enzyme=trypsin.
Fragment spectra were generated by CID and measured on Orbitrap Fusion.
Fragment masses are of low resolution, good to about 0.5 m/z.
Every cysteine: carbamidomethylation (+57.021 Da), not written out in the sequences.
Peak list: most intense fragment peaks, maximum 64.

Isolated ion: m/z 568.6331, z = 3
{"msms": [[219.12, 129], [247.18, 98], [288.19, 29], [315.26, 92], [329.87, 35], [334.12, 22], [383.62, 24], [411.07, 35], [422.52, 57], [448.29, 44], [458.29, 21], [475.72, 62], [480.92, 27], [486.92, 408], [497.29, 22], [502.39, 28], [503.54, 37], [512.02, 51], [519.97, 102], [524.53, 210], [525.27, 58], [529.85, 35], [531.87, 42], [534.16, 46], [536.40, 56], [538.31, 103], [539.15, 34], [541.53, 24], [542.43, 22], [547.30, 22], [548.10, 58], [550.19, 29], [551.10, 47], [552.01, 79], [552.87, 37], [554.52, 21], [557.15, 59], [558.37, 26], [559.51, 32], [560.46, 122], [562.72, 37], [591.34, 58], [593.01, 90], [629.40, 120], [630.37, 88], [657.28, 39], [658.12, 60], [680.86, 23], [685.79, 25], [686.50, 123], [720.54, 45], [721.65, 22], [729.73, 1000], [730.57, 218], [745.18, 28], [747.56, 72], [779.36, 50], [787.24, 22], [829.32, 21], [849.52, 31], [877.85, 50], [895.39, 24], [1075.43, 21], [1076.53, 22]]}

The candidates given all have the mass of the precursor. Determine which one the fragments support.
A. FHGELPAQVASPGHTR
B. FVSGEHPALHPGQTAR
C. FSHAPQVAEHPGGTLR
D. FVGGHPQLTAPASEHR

Candidate B: FVSGEHPALHPGQTAR.

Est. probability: 99%
Peaks accounted for: 219.12 is a2; 247.18 is b2; 315.26 is y6++; 334.12 is b3; 486.92 is y14+++ or b14+++; 519.97 is y15+++; 524.53 is y10++; 538.31 is b10++; 593.01 is y11++; 629.40 is y6; 729.73 is y14++ or b14++; 1075.43 is b10